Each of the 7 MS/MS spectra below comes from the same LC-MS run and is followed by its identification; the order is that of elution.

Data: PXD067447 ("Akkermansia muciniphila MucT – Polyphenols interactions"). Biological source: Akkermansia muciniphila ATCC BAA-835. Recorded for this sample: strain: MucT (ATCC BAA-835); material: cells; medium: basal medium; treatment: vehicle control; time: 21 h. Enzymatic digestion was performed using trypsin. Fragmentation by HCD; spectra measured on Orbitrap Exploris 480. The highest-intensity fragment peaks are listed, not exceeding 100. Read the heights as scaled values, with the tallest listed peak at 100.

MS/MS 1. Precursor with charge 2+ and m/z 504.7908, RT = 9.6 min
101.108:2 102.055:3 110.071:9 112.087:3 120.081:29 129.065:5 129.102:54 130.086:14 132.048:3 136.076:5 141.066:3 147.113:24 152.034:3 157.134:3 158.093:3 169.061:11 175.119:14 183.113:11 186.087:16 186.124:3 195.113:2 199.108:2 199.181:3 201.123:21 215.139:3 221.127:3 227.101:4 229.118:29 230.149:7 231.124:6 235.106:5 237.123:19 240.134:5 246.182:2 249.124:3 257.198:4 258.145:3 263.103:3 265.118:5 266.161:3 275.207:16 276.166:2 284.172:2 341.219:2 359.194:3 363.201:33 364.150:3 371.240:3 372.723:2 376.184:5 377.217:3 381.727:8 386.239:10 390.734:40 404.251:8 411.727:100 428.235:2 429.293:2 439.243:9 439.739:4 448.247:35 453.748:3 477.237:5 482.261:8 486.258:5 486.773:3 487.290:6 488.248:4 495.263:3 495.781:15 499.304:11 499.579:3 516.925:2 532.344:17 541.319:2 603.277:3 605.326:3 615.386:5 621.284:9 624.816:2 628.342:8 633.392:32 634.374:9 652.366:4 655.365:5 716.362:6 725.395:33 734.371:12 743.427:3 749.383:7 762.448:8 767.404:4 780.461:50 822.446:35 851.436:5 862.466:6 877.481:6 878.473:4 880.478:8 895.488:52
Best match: LDFTKEKK - 99%
Calculated monoisotopic mass: 1007.5651 Da | Precursor mass error: +1.9 ppm | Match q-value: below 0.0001 | Species: Akkermansia muciniphila
Labelled peaks: 101.11 -> imm. K | 102.06 -> imm. E | 120.08 -> imm. F | 129.10 -> y1-H2O | 130.09 -> y1-NH3 | 147.11 -> y1 | 201.12 -> a2 | 221.13 -> internal FT-CO | 229.12 -> b2 | 230.15 -> internal TK | 235.11 -> internal DF-CO | 240.13 -> internal KE-H2O | 249.12 -> internal FT | 257.20 -> y2-H2O | 258.15 -> internal KE | 263.10 -> internal DF | 275.21 -> y2 | 359.19 -> internal TKE | 364.15 -> internal DFT | 376.18 -> b3 | 377.22 -> internal FTK | 381.73 -> y6-H2O^2 | 386.24 -> y3-H2O | 390.73 -> y6^2 | 404.25 -> y3 | 439.24 -> y7-H2O^2 | 448.25 -> y7^2 | 477.24 -> b4 | 487.29 -> internal TKEK | 495.78 -> precursor-H2O^2 | 532.34 -> y4 | 605.33 -> b5 | 615.39 -> y5-H2O | 633.39 -> y5 | 716.36 -> b6-H2O | 734.37 -> b6 | 762.45 -> y6-H2O | 780.46 -> y6 | 862.47 -> b7 | 877.48 -> y7-H2O | 895.49 -> y7

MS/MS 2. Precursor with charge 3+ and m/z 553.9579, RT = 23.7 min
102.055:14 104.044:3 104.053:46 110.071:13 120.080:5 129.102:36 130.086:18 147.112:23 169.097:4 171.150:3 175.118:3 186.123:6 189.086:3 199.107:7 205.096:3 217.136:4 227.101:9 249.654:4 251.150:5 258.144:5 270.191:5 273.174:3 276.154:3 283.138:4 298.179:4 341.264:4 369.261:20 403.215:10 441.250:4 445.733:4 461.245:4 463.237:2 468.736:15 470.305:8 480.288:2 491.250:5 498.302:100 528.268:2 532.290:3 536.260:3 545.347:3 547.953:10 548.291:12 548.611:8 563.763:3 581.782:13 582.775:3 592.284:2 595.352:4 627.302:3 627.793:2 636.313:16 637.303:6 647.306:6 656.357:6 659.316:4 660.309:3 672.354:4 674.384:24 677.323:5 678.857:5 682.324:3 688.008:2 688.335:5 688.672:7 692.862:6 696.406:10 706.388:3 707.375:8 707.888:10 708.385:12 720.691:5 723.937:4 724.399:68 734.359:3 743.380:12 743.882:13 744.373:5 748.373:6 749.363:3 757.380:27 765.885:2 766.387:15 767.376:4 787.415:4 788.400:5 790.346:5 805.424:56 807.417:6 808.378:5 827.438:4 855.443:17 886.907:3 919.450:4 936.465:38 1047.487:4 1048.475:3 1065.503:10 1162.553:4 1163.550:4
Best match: RLVEPEMMERIEK - 99%
Calculated monoisotopic mass: 1658.8484 Da | Precursor mass error: +2.1 ppm | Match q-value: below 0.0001 | Species: Akkermansia muciniphila
Labelled peaks: 102.06 -> imm. E | 104.05 -> imm. M | 129.10 -> y1-H2O | 130.09 -> y1-NH3 | 147.11 -> y1 | 199.11 -> internal EP-CO | 227.10 -> internal EP | 249.65 -> b4^2 | 258.14 -> y2-H2O | 270.19 -> b2 | 273.17 -> y4^2 | 276.15 -> y2 | 298.18 -> b5^2 | 341.26 -> a3 | 369.26 -> b3 | 403.22 -> y6^2 | 468.74 -> y7^2 | 470.31 -> a4 | 480.29 -> b4-H2O | 498.30 -> b4 | 545.35 -> y4 | 547.95 -> precursor-H2O^3 | 548.29 -> precursor-H2O^3 13C | 581.78 -> y9^2 | 595.35 -> b5 | 627.30 -> b10-H2O^2 | 627.79 -> b10-NH3^2 | 636.31 -> b10^2 | 637.30 -> y10-H2O^2 | 674.38 -> y5 | 692.86 -> b11^2 | 696.41 -> a6 | 706.39 -> b6-H2O | 707.38 -> b6-NH3 | 724.40 -> b6 | 743.38 -> y12-H2O^2 | 743.88 -> y12-H2O^2 13C | 748.37 -> b12-H2O^2 | 757.38 -> b12^2 | 787.42 -> y6-H2O | 788.40 -> y6-NH3 | 805.42 -> y6 | 827.44 -> a7 | 855.44 -> b7 | 919.45 -> y7-NH3 | 936.47 -> y7 | 1047.49 -> y8-H2O | 1048.48 -> y8-NH3 | 1065.50 -> y8 | 1162.55 -> y9 | 1163.55 -> y9 13C

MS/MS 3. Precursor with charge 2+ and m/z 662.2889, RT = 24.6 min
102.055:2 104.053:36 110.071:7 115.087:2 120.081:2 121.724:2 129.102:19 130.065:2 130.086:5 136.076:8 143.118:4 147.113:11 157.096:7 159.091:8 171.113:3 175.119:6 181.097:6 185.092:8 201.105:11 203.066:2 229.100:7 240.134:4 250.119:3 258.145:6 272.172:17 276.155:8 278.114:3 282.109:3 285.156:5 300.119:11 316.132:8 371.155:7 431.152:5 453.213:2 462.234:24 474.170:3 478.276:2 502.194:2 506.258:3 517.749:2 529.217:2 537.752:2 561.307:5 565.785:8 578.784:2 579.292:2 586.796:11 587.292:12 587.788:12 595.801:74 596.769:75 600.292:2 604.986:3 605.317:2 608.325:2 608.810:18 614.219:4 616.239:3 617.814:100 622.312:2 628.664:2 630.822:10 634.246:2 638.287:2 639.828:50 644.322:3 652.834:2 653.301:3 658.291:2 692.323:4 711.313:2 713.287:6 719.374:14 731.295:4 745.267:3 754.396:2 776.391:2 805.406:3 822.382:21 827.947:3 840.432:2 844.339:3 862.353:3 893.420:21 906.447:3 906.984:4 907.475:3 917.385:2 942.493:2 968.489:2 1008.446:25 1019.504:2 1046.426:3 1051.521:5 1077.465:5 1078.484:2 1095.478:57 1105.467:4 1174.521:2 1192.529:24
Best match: MPSDACGTVWEK - 99%
Calculated monoisotopic mass: 1322.5635 Da | Precursor mass error: -0.2 ppm | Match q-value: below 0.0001 | Species: Akkermansia muciniphila
Labelled peaks: 102.06 -> imm. E | 104.05 -> imm. M | 129.10 -> y1-H2O | 130.09 -> y1-NH3 | 147.11 -> y1 | 157.10 -> internal PS-CO | 159.09 -> imm. W | 185.09 -> internal PS | 201.11 -> a2 | 203.07 -> internal SD | 229.10 -> b2 | 258.15 -> y2-H2O | 276.16 -> y2 | 282.11 -> internal PSD-H2O | 300.12 -> internal PSD | 316.13 -> b3 | 371.16 -> internal PSDA | 462.23 -> y3 | 502.19 -> b5 | 561.31 -> y4 | 596.77 -> y11^2 | 719.37 -> y6 | 745.27 -> b8-H2O | 822.38 -> y7 | 844.34 -> b9-H2O | 862.35 -> b9 | 893.42 -> y8 | 1008.45 -> y9 | 1077.47 -> y10-H2O | 1095.48 -> y10 | 1174.52 -> y11-H2O | 1192.53 -> y11

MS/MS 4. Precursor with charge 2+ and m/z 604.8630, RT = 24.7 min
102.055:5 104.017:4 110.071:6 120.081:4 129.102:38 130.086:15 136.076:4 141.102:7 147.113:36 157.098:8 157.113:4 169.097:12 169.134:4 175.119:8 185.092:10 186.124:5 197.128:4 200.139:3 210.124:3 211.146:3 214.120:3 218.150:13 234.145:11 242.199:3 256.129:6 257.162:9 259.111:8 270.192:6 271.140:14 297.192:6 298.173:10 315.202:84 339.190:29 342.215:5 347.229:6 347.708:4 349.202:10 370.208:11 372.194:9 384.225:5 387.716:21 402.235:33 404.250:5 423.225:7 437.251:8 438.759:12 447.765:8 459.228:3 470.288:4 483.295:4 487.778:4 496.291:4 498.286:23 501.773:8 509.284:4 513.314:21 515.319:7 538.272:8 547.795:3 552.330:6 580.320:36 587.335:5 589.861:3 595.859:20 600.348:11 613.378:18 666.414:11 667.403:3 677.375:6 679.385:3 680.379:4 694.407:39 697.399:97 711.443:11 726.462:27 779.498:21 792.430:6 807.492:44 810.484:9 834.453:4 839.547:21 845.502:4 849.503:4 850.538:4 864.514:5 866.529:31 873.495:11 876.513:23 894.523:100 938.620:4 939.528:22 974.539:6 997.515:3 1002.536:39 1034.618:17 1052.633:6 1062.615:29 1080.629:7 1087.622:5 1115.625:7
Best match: RLPMPVLSPAK - 99%
Calculated monoisotopic mass: 1207.7111 Da | Precursor mass error: +0.3 ppm | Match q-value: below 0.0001 | Species: Akkermansia muciniphila
Labelled peaks: 129.10 -> y1-H2O | 130.09 -> y1-NH3 | 147.11 -> y1 | 157.10 -> internal SP-CO | 169.13 -> internal PV-CO | 185.09 -> internal SP | 197.13 -> internal PV | 200.14 -> y2-H2O | 211.15 -> internal LP | 218.15 -> y2 | 242.20 -> a2 | 256.13 -> internal SPA | 270.19 -> b2 | 297.19 -> y3-H2O | 298.17 -> b5^2 | 315.20 -> y3 | 339.19 -> b6-NH3^2 | 347.71 -> b6^2 | 384.23 -> y4-H2O | 402.24 -> y4 | 404.25 -> b7^2 | 438.76 -> b8-H2O^2 | 447.77 -> b8^2 | 470.29 -> a4 | 487.78 -> b9-NH3^2 | 496.29 -> b9^2 | 498.29 -> b4 | 515.32 -> y5 | 595.86 -> precursor-H2O^2 | 666.41 -> a6 | 677.38 -> b6-NH3 | 694.41 -> b6 | 711.44 -> y7 | 779.50 -> a7 | 807.49 -> b7 | 866.53 -> a8 | 876.51 -> b8-H2O | 894.52 -> b8 | 939.53 -> y9 | 1034.62 -> a10 | 1062.62 -> b10
Probably mixed in: APRPSAPPVELPSPAVAR, charge 3, m/z 604.68; its peaks: 169.10 -> b2 | 175.12 -> y1 | 509.28 -> b5 | 513.31 -> y5 | 580.32 -> b6 | 600.35 -> y6 | 697.40 -> y7 | 810.48 -> y8 | 873.50 -> b9 | 1002.54 -> b10 | 1115.63 -> b11

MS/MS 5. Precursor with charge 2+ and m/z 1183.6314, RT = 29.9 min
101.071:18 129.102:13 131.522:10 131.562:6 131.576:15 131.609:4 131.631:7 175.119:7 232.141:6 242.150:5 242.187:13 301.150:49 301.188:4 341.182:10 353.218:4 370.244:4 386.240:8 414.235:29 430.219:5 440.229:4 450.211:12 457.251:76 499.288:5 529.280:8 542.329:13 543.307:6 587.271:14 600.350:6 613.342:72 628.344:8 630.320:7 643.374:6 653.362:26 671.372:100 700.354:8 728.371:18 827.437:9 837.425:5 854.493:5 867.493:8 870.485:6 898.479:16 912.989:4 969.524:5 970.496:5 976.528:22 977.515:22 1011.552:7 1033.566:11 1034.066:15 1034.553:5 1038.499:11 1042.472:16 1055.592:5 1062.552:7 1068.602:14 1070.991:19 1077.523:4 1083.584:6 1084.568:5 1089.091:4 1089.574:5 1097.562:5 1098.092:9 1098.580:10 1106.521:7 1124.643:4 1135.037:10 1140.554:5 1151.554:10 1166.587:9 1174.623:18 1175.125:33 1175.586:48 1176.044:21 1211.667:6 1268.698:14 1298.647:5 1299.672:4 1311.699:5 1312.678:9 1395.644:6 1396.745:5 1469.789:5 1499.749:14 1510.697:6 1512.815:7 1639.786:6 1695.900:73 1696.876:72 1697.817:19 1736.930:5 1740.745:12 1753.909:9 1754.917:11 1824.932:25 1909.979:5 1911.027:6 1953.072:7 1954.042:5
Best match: TAQLKEPVCQGSLLAVDGVPGAGR - 99%
Calculated monoisotopic mass: 2365.2424 Da | Precursor mass error: +2.5 ppm | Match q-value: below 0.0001 | Species: Akkermansia muciniphila
Labelled peaks: 101.07 -> imm. Q | 175.12 -> y1 | 232.14 -> y2 | 242.15 -> internal QL | 242.19 -> internal LK | 301.15 -> b3 | 370.24 -> internal QLK | 386.24 -> a4 | 414.24 -> b4 | 440.23 -> y5-NH3 | 457.25 -> y5 | 499.29 -> internal QLKE | 542.33 -> b5 | 613.34 -> y7 | 643.37 -> a6 | 653.36 -> b6-H2O | 671.37 -> b6 | 728.37 -> y8 | 827.44 -> y9 | 867.49 -> b8 | 898.48 -> y10 | 970.50 -> b9 | 1011.55 -> y11 | 1033.57 -> y21^2 | 1034.07 -> y21^2 13C | 1124.64 -> y12 | 1174.62 -> precursor-H2O^2 | 1175.13 -> precursor-NH3^2 | 1211.67 -> y13 | 1268.70 -> y14 | 1396.75 -> y15 | 1499.75 -> y16 | 1695.90 -> y18 | 1753.91 -> b17 | 1754.92 -> b17 13C | 1824.93 -> y19 | 1909.98 -> b19

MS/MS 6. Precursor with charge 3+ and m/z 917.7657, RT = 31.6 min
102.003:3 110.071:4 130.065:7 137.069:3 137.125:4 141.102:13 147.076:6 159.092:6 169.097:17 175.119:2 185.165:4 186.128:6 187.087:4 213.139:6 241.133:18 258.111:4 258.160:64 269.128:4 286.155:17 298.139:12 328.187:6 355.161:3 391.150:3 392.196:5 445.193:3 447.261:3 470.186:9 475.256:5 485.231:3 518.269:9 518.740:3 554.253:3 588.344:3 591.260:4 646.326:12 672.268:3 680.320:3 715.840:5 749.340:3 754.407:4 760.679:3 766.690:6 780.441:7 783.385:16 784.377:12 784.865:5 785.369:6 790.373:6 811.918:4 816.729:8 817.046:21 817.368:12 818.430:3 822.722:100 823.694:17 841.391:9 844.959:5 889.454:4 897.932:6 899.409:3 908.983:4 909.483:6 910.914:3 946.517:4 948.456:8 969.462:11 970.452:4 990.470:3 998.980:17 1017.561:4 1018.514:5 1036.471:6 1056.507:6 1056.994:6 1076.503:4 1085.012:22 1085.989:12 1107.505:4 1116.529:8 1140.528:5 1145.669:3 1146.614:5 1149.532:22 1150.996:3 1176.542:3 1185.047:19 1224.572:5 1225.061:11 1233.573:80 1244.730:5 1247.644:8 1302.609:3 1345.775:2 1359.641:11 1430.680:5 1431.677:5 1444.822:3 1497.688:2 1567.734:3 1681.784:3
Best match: WVPAEGDTTINHAGWFWHQGQASR - 99%
Calculated monoisotopic mass: 2750.2738 Da | Precursor mass error: +0.5 ppm | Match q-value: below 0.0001 | Species: Akkermansia muciniphila
Labelled peaks: 110.07 -> imm. H | 141.10 -> internal PA-CO | 159.09 -> imm. W | 169.10 -> internal PA | 175.12 -> y1 | 258.11 -> internal AEG | 258.16 -> a2 | 286.16 -> b2 | 298.14 -> internal PAE | 355.16 -> internal PAEG | 392.20 -> y7^2 | 470.19 -> internal PAEGD | 485.23 -> y8^2 | 518.27 -> y5 | 646.33 -> y6 | 680.32 -> y11^2 | 715.84 -> y12^2 | 783.39 -> y7 | 784.38 -> y13^2 | 822.72 -> y22^3 | 841.39 -> y14^2 | 897.93 -> y15^2 | 948.46 -> y16^2 | 969.46 -> y8 | 990.47 -> y17-NH3^2 | 998.98 -> y17^2 | 1056.51 -> y18^2 | 1076.50 -> y19-NH3^2 | 1085.01 -> y19^2 | 1116.53 -> y9 | 1140.53 -> y20-H2O^2 | 1149.53 -> y20^2 | 1176.54 -> y21-NH3^2 | 1185.05 -> y21^2 | 1224.57 -> y22-H2O^2 | 1225.06 -> y22-NH3^2 | 1233.57 -> y22^2 | 1302.61 -> y10 | 1359.64 -> y11 | 1430.68 -> y12 | 1431.68 -> b14-H2O | 1567.73 -> y13 | 1681.78 -> y14
Probably mixed in: VLDFLTKEAKVTVDEQ, charge 2, m/z 917.99; its peaks: 147.08 -> y1 | 328.19 -> b3 | 475.26 -> b4 | 588.34 -> b5 | 591.26 -> y5 | 818.43 -> y7 | 1017.56 -> b9 | 1244.73 -> b11 | 1247.64 -> y11 | 1345.78 -> b12

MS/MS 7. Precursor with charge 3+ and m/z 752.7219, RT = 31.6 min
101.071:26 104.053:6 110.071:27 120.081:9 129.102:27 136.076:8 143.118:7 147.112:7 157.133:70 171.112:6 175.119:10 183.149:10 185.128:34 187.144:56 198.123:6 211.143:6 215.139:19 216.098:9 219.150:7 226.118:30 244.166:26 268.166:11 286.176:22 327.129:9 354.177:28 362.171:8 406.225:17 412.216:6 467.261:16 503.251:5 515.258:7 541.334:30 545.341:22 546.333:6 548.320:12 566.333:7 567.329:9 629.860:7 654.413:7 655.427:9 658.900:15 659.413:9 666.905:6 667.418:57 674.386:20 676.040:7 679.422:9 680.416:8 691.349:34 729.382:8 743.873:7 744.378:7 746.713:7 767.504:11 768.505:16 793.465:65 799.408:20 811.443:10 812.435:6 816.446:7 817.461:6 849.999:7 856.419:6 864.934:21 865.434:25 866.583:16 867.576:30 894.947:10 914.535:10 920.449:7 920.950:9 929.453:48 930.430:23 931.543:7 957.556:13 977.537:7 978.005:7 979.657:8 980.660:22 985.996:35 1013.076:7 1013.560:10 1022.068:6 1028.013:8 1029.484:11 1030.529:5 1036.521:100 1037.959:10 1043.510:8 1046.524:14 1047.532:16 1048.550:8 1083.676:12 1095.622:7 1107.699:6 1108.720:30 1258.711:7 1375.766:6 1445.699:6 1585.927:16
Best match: AITIEMPRLSDSMHEGTVLR - 99%
Calculated monoisotopic mass: 2255.1402 Da | Precursor mass error: +1.6 ppm | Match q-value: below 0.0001 | Species: Akkermansia muciniphila
Labelled peaks: 104.05 -> imm. M | 110.07 -> imm. H | 157.13 -> a2 | 175.12 -> y1 | 185.13 -> b2 | 268.17 -> b3-H2O | 286.18 -> b3 | 406.23 -> y7^2 | 515.26 -> y9^2 | 545.34 -> y5 | 674.39 -> y6 | 691.35 -> y18^3 | 746.71 -> precursor-H2O^3 | 799.41 -> y14^2 | 811.44 -> y7 | 856.42 -> b15^2 | 864.93 -> y15^2 | 865.43 -> y15^2 13C | 920.45 -> y16-H2O^2 | 920.95 -> y16-NH3^2 | 929.45 -> y16^2 | 986.00 -> y17^2 | 1028.01 -> y18-NH3^2 | 1036.52 -> y18^2 | 1445.70 -> b13